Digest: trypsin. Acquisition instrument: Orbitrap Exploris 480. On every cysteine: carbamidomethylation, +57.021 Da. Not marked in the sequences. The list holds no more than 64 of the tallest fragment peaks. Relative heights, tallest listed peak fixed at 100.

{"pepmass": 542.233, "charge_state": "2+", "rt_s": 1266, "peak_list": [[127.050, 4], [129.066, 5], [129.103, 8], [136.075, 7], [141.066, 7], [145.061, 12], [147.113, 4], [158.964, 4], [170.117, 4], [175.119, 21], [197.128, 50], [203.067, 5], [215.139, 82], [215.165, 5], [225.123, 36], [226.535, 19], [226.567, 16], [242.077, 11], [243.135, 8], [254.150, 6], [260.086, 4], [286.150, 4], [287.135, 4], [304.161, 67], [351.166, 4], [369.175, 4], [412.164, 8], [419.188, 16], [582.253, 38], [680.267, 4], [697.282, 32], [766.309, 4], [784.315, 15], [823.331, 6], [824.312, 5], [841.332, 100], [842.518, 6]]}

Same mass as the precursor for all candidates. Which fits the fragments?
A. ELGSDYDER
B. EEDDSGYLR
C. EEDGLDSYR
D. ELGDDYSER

A. Matched b and y ions: 8 for A, 1 for B, 1 for C and 5 for D.

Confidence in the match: very strong
Identified fragments: 127.050: internal GS-H2O, 136.075: Y immonium, 145.061: internal GS, 175.119: y1+, 203.067: internal SD, 215.139: a2+, 225.123: b2-H2O+, 242.077: internal GSD-H2O, 243.135: b2+, 260.086: internal GSD, 286.150: y2-H2O+, 287.135: y2-NH3+, 304.161: y2+, 369.175: b4-H2O+, 412.164: y7-H2O++, 419.188: y3+, 582.253: y4+, 697.282: y5+, 766.309: y6-H2O+, 784.315: y6+, 823.331: y7-H2O+, 824.312: y7-NH3+, 841.332: y7+